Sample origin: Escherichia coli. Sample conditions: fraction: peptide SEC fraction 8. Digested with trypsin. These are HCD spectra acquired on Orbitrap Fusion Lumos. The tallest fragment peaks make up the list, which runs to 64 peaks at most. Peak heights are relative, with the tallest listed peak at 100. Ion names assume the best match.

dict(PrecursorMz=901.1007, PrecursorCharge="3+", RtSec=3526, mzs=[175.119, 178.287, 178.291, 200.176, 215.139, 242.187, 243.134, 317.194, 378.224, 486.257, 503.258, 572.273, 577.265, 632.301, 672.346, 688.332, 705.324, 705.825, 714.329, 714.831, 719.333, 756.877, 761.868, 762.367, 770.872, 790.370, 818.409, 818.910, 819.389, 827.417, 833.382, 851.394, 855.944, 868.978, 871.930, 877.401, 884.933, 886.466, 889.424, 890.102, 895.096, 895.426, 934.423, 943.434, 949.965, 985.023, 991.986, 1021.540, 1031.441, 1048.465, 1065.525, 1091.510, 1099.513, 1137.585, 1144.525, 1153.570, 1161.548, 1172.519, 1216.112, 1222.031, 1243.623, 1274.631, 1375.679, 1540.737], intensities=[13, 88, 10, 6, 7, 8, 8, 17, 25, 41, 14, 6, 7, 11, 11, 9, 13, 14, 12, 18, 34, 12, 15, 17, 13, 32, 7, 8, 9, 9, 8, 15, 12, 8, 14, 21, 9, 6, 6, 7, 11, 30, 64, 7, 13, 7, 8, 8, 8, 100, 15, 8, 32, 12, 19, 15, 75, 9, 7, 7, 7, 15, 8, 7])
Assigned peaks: 175.119: y1 | 317.194: y3 | 503.258: y5 | 632.301: y6 | 719.333: y7 | 790.370: y8 | 877.401: y9 | 934.423: y10 | 1048.465: y11 | 1161.548: y12 | 1274.631: y13 | 1375.679: y14 | 243.134: b2 | 486.257: b4 | 688.332: b5 | 851.394: b6 | 1065.525: b8 | 714.329: b11^2+ | 1540.737: b12 | 770.872: b12^2+ | 827.417: b13^2+ | 991.986: b17^2+ | 1031.441: y11-NH3 | 1144.525: y12-NH3 | 572.273: y12-H2O^2+ | 1099.513: y20-H2O^2+ | 833.382: b6-H2O | 705.324: b11-H2O^2+ | 761.868: b12-H2O^2+ | 818.409: b13-H2O^2+ | 1091.510: b19-NH3^2+ | 215.139: a2 | 895.096: precursor-H2O^3+ | 895.426: precursor-NH3^3+ | 705.825: b11-H2O^2+ M+1 | 714.831: b11^2+ M+1 | 762.367: b12-H2O^2+ M+1 | 818.910: b13-H2O^2+ M+1
First choice: IEKDW[Oxidation]YTLM[Oxidation]NTIINGSASEADAAR (more likely than not)